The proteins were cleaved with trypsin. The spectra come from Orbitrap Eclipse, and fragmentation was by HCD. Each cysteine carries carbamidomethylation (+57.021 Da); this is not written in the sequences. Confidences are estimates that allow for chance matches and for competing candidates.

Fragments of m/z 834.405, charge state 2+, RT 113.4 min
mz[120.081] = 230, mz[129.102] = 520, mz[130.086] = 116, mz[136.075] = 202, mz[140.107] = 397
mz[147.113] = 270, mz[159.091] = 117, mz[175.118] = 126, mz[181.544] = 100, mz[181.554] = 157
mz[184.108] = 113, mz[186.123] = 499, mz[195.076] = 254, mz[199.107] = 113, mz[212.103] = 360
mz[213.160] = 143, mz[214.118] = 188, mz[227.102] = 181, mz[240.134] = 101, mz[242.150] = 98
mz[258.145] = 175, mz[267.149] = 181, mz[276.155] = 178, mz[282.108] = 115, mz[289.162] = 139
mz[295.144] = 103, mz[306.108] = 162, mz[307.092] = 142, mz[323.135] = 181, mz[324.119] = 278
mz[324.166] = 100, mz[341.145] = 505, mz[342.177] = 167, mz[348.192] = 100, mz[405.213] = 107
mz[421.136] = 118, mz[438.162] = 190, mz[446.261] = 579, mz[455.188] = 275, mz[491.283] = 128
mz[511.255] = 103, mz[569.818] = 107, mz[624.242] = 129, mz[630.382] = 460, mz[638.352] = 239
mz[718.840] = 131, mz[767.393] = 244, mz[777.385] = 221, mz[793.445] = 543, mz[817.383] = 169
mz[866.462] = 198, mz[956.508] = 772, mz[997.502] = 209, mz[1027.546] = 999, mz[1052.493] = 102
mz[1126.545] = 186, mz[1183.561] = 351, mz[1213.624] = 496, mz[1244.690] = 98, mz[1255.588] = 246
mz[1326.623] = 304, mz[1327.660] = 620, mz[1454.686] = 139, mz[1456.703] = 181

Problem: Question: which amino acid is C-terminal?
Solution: Lysine (K)

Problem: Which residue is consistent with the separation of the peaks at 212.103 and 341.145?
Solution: The spacing comes out at 129.042. That corresponds to glutamate (E), residue mass 129.043.

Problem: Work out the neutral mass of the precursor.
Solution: The calculation (m/z − 1.00728) × 2 returns 1666.795 Da.

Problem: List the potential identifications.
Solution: NPENWAYYK[Propionyl]GLEK
Match probability: 90%

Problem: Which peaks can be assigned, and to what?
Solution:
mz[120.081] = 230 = ?, mz[129.102] = 520 = y1-H2O, mz[130.086] = 116 = y1-NH3, mz[136.075] = 202 = Y immonium, mz[140.107] = 397 = ?
mz[147.113] = 270 = y1, mz[159.091] = 117 = W immonium, mz[175.118] = 126 = ?, mz[181.544] = 100 = ?, mz[181.554] = 157 = ?
mz[184.108] = 113 = a2, mz[186.123] = 499 = ?, mz[195.076] = 254 = b2-NH3, mz[199.107] = 113 = internal-PE-CO, mz[212.103] = 360 = b2
mz[213.160] = 143 = ?, mz[214.118] = 188 = ?, mz[227.102] = 181 = internal-PE, mz[240.134] = 101 = ?, mz[242.150] = 98 = internal-K[Propionyl]G
mz[258.145] = 175 = y2-H2O, mz[267.149] = 181 = ?, mz[276.155] = 178 = y2, mz[282.108] = 115 = ?, mz[289.162] = 139 = ?
mz[295.144] = 103 = ?, mz[306.108] = 162 = ?, mz[307.092] = 142 = ?, mz[323.135] = 181 = b3-H2O, mz[324.119] = 278 = b3-NH3
mz[324.166] = 100 = ?, mz[341.145] = 505 = b3, mz[342.177] = 167 = ?, mz[348.192] = 100 = internal-YK[Propionyl], mz[405.213] = 107 = internal-YK[Propionyl]G
mz[421.136] = 118 = ?, mz[438.162] = 190 = b4-NH3, mz[446.261] = 579 = y4, mz[455.188] = 275 = b4, mz[491.283] = 128 = ?
mz[511.255] = 103 = internal-YYK[Propionyl], mz[569.818] = 107 = ?, mz[624.242] = 129 = b5-NH3, mz[630.382] = 460 = y5, mz[638.352] = 239 = ?
mz[718.840] = 131 = ?, mz[767.393] = 244 = ?, mz[777.385] = 221 = y12^2, mz[793.445] = 543 = y6, mz[817.383] = 169 = ?
mz[866.462] = 198 = ?, mz[956.508] = 772 = y7, mz[997.502] = 209 = ?, mz[1027.546] = 999 = y8, mz[1052.493] = 102 = ?
mz[1126.545] = 186 = ?, mz[1183.561] = 351 = ?, mz[1213.624] = 496 = y9, mz[1244.690] = 98 = ?, mz[1255.588] = 246 = ?
mz[1326.623] = 304 = ?, mz[1327.660] = 620 = y10, mz[1454.686] = 139 = ?, mz[1456.703] = 181 = y11

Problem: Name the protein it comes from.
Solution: N-alpha-acetyltransferase 15, NatA auxiliary subunit (NAA15, Q9BXJ9, Homo sapiens), residues 254 to 266.

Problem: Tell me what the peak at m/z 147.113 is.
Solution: The peak at m/z 147.113 belongs to y1, i.e. the last residue (K), charge 1+.

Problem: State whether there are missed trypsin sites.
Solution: Zero.

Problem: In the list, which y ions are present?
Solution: y1, y2, y4, y5, y6, y7, y8, y9, y10, y11 and y12.